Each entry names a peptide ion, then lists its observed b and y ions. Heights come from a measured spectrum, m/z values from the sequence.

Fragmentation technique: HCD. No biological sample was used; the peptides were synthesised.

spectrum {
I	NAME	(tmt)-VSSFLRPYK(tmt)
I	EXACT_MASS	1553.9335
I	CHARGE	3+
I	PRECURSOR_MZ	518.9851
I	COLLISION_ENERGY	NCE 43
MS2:
318.700 / 10 (y3++)
329.239 / 25 (b1)
376.276 / 56 (y1)
396.750 / 5 (y4++)
416.271 / 16 (b2)
453.292 / 3 (y5++)
460.282 / 23 (b6++)
503.303 / 51 (b3)
508.808 / 1 (b7++)
526.826 / 2 (y6++)
539.339 / 35 (y2)
570.342 / 4 (y7++)
590.340 / 2 (b8++)
613.858 / 21 (y8++)
636.392 / 100 (y3)
650.371 / 57 (b4)
763.455 / 15 (b5)
}

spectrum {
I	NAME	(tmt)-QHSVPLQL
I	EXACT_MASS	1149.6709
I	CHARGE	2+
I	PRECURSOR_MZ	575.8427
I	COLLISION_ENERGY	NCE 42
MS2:
132.102 / 9 (y1)
260.160 / 12 (y2)
341.198 / 21 (b4++)
358.229 / 53 (b1)
373.245 / 2 (y3)
389.724 / 5 (b5++)
470.297 / 4 (y4)
495.288 / 50 (b2)
582.320 / 100 (b3)
681.388 / 48 (b4)
778.441 / 4 (b5)
891.525 / 4 (b6)
}

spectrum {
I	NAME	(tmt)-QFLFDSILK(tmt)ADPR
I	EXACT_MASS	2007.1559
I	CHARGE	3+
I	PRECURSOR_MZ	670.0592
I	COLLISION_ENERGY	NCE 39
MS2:
175.119 / 14 (y1)
272.172 / 100 (y2)
358.229 / 7 (b1)
505.297 / 4 (b2)
618.381 / 3 (b3)
869.003 / 10 (b11++)
880.477 / 3 (b5)
}

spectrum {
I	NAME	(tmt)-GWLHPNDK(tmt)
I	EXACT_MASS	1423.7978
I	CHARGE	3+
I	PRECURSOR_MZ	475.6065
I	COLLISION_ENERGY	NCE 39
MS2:
287.192 / 22 (b1)
351.703 / 28 (y4++)
362.211 / 3 (b4++)
376.276 / 53 (y1)
473.271 / 96 (b2)
491.303 / 37 (y2)
586.355 / 100 (b3)
605.346 / 65 (y3)
702.398 / 45 (y4)
723.414 / 17 (b4)
}

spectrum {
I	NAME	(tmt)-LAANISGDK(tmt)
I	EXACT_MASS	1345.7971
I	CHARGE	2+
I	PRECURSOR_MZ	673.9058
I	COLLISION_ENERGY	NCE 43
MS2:
343.254 / 87 (b1)
376.276 / 100 (y1)
414.291 / 71 (b2)
485.328 / 39 (b3)
491.303 / 9 (y2)
548.324 / 20 (y3)
599.371 / 65 (b4)
635.356 / 35 (y4)
712.456 / 13 (b5)
748.440 / 11 (y5)
799.488 / 7 (b6)
856.509 / 2 (b7)
862.483 / 10 (y6)
933.520 / 9 (y7)
971.536 / 9 (b8)
1004.557 / 12 (y8)
}

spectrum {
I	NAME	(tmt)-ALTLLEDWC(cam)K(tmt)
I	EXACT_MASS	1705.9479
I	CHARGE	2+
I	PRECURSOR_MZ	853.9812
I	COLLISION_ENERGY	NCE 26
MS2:
301.207 / 31 (b1)
376.276 / 19 (y1)
414.291 / 38 (b2)
515.339 / 33 (b3)
536.306 / 19 (y2)
628.423 / 36 (b4)
647.339 / 1 (y8++)
722.386 / 100 (y3)
741.507 / 36 (b5)
837.413 / 30 (y4)
870.550 / 28 (b6)
966.455 / 38 (y5)
985.577 / 86 (b7)
1079.539 / 37 (y6)
1171.656 / 8 (b8)
1192.623 / 22 (y7)
1293.671 / 30 (y8)
1331.687 / 7 (b9)
1406.755 / 20 (y9)
}

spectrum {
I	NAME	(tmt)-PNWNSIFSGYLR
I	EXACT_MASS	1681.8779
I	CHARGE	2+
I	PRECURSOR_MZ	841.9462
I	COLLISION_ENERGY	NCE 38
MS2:
175.119 / 100 (y1)
288.203 / 10 (y2)
441.266 / 37 (b2)
508.288 / 13 (y4)
595.320 / 13 (y5)
627.345 / 17 (b3)
741.388 / 17 (b4)
742.388 / 27 (y6)
828.420 / 37 (b5)
855.472 / 17 (y7)
941.504 / 43 (b6)
942.504 / 23 (y8)
1056.547 / 27 (y9)
1232.626 / 20 (b9)
1242.627 / 17 (y10)
1395.689 / 13 (b10)
1508.774 / 20 (b11)
}